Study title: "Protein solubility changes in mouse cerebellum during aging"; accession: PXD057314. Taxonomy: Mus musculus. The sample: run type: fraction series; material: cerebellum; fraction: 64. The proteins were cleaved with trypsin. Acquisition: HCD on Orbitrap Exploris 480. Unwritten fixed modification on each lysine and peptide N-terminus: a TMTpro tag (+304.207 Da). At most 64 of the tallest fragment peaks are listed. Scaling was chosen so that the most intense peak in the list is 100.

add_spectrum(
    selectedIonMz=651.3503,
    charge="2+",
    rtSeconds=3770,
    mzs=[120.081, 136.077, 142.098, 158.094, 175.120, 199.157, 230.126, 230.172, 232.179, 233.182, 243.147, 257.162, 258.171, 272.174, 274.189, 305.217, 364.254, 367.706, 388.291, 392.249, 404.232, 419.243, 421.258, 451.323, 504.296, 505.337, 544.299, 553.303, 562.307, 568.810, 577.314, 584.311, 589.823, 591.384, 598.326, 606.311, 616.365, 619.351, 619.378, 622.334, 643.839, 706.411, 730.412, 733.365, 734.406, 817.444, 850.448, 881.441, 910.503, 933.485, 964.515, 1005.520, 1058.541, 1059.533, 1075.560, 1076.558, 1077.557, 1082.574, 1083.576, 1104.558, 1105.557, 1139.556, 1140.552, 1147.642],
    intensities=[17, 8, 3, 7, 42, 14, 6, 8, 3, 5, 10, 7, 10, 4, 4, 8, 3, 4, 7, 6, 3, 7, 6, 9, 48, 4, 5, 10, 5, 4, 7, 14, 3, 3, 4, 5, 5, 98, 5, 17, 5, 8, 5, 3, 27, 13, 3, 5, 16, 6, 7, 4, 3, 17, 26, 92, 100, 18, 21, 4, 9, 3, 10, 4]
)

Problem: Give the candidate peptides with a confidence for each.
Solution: SLNDM(ox)FVR, firm

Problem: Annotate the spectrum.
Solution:
175.120: y1
274.189: y2
421.258: y3
392.249: b1
505.337: b2
619.378: b3
734.406: b4
881.441: b5
158.094: y1-NH3
257.162: y2-NH3
404.232: y3-NH3
504.296: y4-CH4SO
733.365: y6-CH4SO
817.444: b5-CH4SO
964.515: b6-CH4SO
364.254: a1
591.384: a3
706.411: a4
619.351: prec-CH4SO++
120.081: imm F
305.217: tag ion

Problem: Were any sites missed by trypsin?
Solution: None present.